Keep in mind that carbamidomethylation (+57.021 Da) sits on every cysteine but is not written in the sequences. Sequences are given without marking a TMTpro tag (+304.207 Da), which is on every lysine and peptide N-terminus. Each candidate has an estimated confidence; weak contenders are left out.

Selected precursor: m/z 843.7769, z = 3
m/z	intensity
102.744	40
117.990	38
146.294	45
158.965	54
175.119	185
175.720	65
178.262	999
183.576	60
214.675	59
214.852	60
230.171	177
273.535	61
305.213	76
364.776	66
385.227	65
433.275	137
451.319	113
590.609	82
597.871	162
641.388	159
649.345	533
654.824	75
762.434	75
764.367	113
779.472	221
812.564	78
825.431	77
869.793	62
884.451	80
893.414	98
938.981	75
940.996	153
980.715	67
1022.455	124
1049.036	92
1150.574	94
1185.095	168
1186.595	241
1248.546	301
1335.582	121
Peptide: QESLKSPEEEDQQAFR
Match probability: 0.99
Lower-ranked matches: -
Modified residues: only the fixed ones
Molecular formula: C96[13C]14H175N25[15N]4O38
Theoretical neutral mass: 2528.3004 Da
Mass error: +3.3 ppm
Protein: Nestin (Nes, Q6P5H2)
Species: Mus musculus
Neutral mass: 2528.309 Da
Residues the ladder does not order: E2-S3, P7-E8, Q12-F15
Annotated peaks: 175.119 y_1, 305.213 whole tag, 433.275 b_1, 597.871 b_5++, 641.388 b_6++, 649.345 b_3, 762.434 b_4, 764.367 y_6, 884.451 y_12++, 893.414 y_7, 940.996 b_11++, 1022.455 y_8, 1049.036 y_15++, 1248.546 y_10, 1335.582 y_11

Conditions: The sample under study is from Mus musculus. Recorded for this sample: material: heart. Digest: trypsin. Instrument: Orbitrap Fusion Lumos; fragmentation: HCD.